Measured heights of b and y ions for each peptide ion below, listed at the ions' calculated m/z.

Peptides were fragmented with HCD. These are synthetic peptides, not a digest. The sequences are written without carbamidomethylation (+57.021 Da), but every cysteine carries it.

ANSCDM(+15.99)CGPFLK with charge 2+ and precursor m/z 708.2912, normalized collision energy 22
> (147.113,29) y1
> (186.087,22) b2
> (260.197,24) y2
> (273.119,13) b3
> (407.265,3) y3
> (433.150,4) b4
> (504.318,16) y4
> (548.177,6) b5
> (561.340,20) y5
> (572.235,13) y9^2
> (615.751,100) y10^2
> (672.773,19) y11^2
> (695.212,5) b6
> (721.370,18) y6
> (855.243,3) b7
> (868.406,14) y7
> (912.264,6) b8
> (983.432,29) y8
> (1143.463,16) y9
> (1156.386,7) b10
> (1230.495,27) y10
> (1269.470,9) b11

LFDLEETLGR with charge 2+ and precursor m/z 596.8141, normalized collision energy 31
> (175.119,4) y1
> (232.140,7) y2
> (261.160,20) b2
> (345.224,4) y3
> (376.187,36) b3
> (446.272,13) y4
> (489.271,1) b4
> (575.315,28) y5
> (704.357,43) y6
> (817.441,31) y7
> (932.468,100) y8
> (1079.537,19) y9

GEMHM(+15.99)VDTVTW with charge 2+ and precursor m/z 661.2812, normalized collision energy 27
> (187.071,2) b2
> (205.097,67) y1
> (306.145,100) y2
> (455.171,6) b4
> (459.178,8) b8^2
> (508.712,2) b9^2
> (559.236,19) b10^2
> (602.206,8) b5
> (701.275,11) b6
> (816.302,12) b7
> (917.349,27) b8
> (1016.418,45) b9
> (1117.465,24) b10

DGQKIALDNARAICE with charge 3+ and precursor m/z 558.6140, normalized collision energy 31
> (148.060,83) y1
> (173.056,9) b2
> (271.650,1) b5^2
> (301.114,21) b3
> (307.169,4) b6^2
> (308.091,92) y2
> (363.711,2) b7^2
> (421.175,2) y3
> (421.224,3) b8^2
> (429.209,12) b4
> (478.246,2) b9^2
> (513.764,2) b10^2
> (531.256,1) y9^2
> (542.293,33) b5
> (591.815,26) b11^2
> (613.330,72) b6
> (623.316,2) y11^2
> (627.333,85) b12^2
> (648.313,21) y5
> (683.875,100) b13^2
> (687.364,5) y12^2
> (719.350,14) y6
> (726.414,14) b7
> (763.891,19) b14^2
> (833.393,15) y7
> (841.441,12) b8
> (948.420,12) y8
> (955.484,3) b9
> (1061.504,2) y9
> (1253.660,3) b12

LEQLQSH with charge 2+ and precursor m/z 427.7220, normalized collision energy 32
> (156.077,100) y1
> (243.109,79) y2
> (243.134,31) b2
> (371.167,21) y3
> (484.251,33) y4
> (612.310,18) y5
> (741.353,26) y6

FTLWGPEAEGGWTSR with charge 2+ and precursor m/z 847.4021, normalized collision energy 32
> (175.119,5) y1
> (249.123,18) b2
> (262.151,4) y2
> (362.207,6) b3
> (363.199,7) y3
> (545.252,19) y10^2
> (548.287,9) b4
> (549.278,5) y4
> (573.762,5) y11^2
> (605.308,11) b5
> (606.299,8) y5
> (663.321,30) y6
> (666.802,6) y12^2
> (792.363,18) y7
> (831.404,1) b7
> (863.401,23) y8
> (992.443,5) y9
> (1089.496,56) y10
> (1146.517,100) y11
> (1332.597,23) y12
> (1445.681,4) y13

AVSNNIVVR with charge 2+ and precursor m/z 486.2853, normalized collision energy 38
> (171.113,17) b2
> (175.119,24) y1
> (258.145,1) b3
> (274.187,13) y2
> (373.256,24) y3
> (486.340,15) y4
> (600.383,19) y5
> (714.426,15) y6
> (801.458,100) y7
> (900.526,2) y8